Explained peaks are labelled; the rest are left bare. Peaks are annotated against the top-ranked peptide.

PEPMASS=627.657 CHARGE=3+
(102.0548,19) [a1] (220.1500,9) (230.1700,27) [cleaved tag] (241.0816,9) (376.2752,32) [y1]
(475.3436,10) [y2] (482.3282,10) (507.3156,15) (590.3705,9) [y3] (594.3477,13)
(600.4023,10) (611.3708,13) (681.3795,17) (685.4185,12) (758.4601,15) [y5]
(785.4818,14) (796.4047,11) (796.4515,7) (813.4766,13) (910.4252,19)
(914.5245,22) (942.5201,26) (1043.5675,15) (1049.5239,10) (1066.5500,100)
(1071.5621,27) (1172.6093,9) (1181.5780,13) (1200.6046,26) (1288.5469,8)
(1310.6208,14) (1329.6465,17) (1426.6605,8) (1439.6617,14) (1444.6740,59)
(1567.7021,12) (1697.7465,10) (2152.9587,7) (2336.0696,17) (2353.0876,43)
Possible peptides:
- ETGTEHSPGVQPADVK[TMT6plex]	0.85
Elemental formula: C77[13C]4H130N21[15N]O29 | Cleavages seen: 4 of 15 | Protein: Mth938 domain-containing protein (AAMDC, Q9H7C9) | Residues: 40-55 | Precursor neutral mass: 1879.949 Da | Stretches of unproven order: E1-Q11, P12-A13

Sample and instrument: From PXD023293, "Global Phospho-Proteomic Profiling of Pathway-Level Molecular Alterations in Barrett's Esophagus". Species: Homo sapiens. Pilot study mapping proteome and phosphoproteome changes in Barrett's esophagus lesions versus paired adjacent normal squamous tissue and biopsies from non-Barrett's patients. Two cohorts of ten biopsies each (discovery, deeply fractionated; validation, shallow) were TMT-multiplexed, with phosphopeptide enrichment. Recorded for this sample: material: esophageal biopsy; multiplexed: Barrett's esophagus, paired adjacent normal and non-Barrett's control biopsies. The proteins had been digested by trypsin. Analysis was carried out on Q Exactive HF-X. Peaks come from MaxQuant's processed lists, in which most multiply charged fragments are given as 1+.